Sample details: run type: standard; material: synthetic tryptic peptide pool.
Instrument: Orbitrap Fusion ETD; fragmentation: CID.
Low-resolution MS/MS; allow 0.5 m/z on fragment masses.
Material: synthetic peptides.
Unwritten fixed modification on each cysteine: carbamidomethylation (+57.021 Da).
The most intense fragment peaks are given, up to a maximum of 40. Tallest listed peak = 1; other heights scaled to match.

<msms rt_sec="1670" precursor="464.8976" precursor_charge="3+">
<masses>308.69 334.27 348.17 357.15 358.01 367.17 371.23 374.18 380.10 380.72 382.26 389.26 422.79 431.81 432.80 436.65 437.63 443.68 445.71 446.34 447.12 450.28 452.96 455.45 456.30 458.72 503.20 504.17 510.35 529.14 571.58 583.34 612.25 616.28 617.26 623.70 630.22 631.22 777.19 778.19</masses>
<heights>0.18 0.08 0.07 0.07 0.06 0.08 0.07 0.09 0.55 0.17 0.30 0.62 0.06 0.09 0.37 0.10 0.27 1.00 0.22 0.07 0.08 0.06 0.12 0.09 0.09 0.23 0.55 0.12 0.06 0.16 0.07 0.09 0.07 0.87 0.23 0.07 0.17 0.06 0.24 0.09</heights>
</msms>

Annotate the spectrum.
374.18 -> y3 +NLK | 503.20 -> y4 +E | 616.28 -> y5 +I | 308.69 -> y5²⁺ | 382.26 -> y6²⁺ +M(+15.99) | 432.80 -> y7²⁺ +T | 529.14 -> b4 | 630.22 -> b5 +T | 777.19 -> b6 +M(+15.99) | 389.26 -> b6²⁺ | 445.71 -> b7²⁺ +I | 510.35 -> b8²⁺ +E | 623.70 -> b10²⁺ +NL | 357.15 -> y3-NH3 | 612.25 -> b5-H2O | 380.10 -> b6-H2O²⁺ | 436.65 -> b7-H2O²⁺ | 504.17 -> y4 iso1 | 617.26 -> y5 iso1 | 778.19 -> b6 iso1

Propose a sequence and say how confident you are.
IHYDTM(+15.99)IENLK, 99%